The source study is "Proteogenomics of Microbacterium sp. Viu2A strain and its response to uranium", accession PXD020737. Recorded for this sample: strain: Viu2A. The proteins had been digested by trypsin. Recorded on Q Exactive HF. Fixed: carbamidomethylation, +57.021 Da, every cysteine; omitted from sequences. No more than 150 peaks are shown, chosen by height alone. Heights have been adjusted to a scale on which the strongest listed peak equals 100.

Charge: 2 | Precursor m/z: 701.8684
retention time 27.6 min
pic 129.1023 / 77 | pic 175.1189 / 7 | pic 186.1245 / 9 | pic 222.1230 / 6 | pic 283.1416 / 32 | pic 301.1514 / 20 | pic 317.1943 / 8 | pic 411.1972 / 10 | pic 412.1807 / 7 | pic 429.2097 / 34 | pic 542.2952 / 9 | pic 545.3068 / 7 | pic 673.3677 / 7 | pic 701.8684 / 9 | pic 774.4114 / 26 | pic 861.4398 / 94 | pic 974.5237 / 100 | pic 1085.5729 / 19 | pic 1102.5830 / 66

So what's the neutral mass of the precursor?
The neutral mass is 1401.722 Da, from (m/z − 1.00728) × 2.

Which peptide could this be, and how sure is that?
* DGKQLSTQVEAAR (high, 99%)

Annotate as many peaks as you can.
974.5237 y9+; 861.4398 y8+; 1102.5830 y10+; 429.2097 b4+; 283.1416 b3-H2O+; 774.4114 y7+; 301.1514 b3+; 1085.5729 y10-NH3+; 411.1972 b4-H2O+; 542.2952 b5+; 186.1245 int. GK; 701.8684 parent++; 317.1943 y3+; 545.3068 y5+; 673.3677 y6+; 175.1189 y1+; 412.1807 b4-NH3+

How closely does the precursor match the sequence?
The error is +0.7 ppm relative to the theoretical m/z of 701.8679.

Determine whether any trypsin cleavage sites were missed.
The missed-cleavage count is 1, with no cut after K3.